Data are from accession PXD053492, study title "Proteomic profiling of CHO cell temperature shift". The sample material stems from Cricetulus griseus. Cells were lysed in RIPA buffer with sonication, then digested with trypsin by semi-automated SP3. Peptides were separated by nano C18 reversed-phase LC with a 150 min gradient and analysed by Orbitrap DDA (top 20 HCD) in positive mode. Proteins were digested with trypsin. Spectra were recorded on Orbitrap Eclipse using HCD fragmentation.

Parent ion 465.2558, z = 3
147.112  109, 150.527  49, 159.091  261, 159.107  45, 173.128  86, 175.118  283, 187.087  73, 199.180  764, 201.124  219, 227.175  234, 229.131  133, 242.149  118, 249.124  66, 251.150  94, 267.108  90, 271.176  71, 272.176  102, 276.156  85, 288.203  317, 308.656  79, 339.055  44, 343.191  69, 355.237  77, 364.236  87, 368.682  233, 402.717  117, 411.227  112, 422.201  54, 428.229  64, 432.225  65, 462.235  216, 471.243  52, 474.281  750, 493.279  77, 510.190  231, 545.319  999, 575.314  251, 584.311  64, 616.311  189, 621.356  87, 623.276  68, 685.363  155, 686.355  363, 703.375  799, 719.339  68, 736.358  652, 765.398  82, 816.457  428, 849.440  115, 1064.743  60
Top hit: LIHEQDLAWLR, very high
Modified residues: none | Monoisotopic mass: 1392.7514 Da | Precursor error: -4.2 ppm | Source protein: 2'-deoxynucleoside 5'-phosphate N-hydrolase 1 (Dnph1, G3HYT5)
Peak identities:
mz,ion
159.091,immonium W
175.118,y1
199.180,a2
227.175,b2
229.131,y3-NH3++
251.150,int(IH)
267.108,int(HE)
271.176,y2-NH3
288.203,y2
364.236,b3
368.682,b6++
474.281,y3
493.279,b4
510.190,int(HEQD)
545.319,y4
719.339,b6-NH3
736.358,b6
849.440,b7